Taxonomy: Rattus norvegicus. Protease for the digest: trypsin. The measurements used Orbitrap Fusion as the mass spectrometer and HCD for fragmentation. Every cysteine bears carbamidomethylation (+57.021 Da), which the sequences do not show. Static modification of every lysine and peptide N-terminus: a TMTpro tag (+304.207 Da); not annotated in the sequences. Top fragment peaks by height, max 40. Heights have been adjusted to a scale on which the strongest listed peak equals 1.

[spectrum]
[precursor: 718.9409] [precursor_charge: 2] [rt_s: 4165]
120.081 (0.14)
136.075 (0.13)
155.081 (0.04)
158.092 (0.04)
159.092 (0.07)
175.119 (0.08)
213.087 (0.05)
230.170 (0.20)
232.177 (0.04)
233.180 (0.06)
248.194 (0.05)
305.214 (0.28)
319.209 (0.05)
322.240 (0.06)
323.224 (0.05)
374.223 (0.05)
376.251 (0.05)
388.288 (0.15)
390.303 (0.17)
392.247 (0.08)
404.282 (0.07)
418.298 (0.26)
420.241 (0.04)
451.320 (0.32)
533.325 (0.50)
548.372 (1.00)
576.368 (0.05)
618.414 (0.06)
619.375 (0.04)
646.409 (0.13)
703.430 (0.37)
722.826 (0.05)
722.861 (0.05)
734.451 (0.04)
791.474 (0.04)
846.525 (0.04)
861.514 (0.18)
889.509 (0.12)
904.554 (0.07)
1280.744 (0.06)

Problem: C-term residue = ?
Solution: Lysine, K.

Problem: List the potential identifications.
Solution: {"LDLGWPK": "99%"}

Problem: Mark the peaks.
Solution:
- 548.372: y(2)
- 533.325: b(2)
- 703.430: b(4)
- 451.320: y(1)
- 305.214: whole tag
- 418.298: b(1)
- 861.514: a(5)
- 390.303: a(1)
- 646.409: b(3)
- 889.509: b(5)
- 904.554: y(5)
- 159.092: immonium W
- 618.414: a(3)
- 791.474: y(4)
- 734.451: y(3)

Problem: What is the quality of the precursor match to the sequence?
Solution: The theoretical m/z is 718.9415, which gives an error of -0.8 ppm.

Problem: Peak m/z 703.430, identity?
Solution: For m/z 703.430, the assignment is b(4): the first 4 residues (LDLG), charge 1+.

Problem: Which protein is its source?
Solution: NHL repeat-containing protein 3 (Nhlrc3, A6JV97), residues 87 to 93.